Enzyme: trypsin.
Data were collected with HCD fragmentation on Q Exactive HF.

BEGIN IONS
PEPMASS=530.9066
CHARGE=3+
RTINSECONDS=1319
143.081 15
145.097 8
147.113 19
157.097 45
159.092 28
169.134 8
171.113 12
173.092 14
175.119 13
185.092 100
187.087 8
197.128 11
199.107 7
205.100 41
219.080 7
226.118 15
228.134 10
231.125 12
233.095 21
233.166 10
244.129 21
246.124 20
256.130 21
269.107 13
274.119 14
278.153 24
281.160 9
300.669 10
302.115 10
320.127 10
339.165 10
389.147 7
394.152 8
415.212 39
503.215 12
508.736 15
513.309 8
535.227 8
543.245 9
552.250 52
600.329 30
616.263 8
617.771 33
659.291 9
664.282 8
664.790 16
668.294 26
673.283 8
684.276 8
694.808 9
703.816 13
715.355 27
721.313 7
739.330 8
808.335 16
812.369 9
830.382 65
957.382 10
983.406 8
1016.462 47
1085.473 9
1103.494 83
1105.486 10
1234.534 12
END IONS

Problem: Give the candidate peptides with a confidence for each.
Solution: [+42.0106]-AAATMSWDDGKHMK, probability 99%

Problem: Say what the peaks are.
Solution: {"185.092": "b2", "1103.494": "y9", "830.382": "y7", "552.250": "y9²⁺", "1016.462": "y8", "157.097": "a2", "205.100": "int. TM-CO", "415.212": "y3", "617.771": "y10²⁺", "600.329": "y5", "159.092": "immonium W", "715.355": "y6", "668.294": "y11²⁺", "278.153": "y2", "233.095": "int. TM", "256.130": "b3", "244.129": "int. AAT", "246.124": "int. SW-CO", "147.113": "y1", "508.736": "y8²⁺", "143.081": "int. AA", "226.118": "int. AAT-H2O", "274.119": "int. SW", "173.092": "int. AT", "269.107": "int. HM", "703.816": "y12²⁺", "1234.534": "y10", "228.134": "a3", "320.127": "int. TMS", "339.165": "b4-H2O", "300.669": "y5²⁺", "302.115": "int. WD", "1085.473": "y9-H2O", "694.808": "y12-H2O²⁺", "812.369": "y7-H2O", "659.291": "y11-H2O²⁺", "543.245": "y9-H2O²⁺", "739.330": "y13²⁺", "145.097": "int. AT-CO", "219.080": "int. MS", "389.147": "int. SWD"}

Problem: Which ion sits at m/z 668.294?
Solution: The signal at m/z 668.294 is annotated y11²⁺: the last 11 residues (TMSWDDGKHMK), charge 2+.

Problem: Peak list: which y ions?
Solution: y1, y2, y3, y5, y6, y7, y8, y9, y10, y11, y12 and y13.

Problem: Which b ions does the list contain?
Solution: b2 and b3.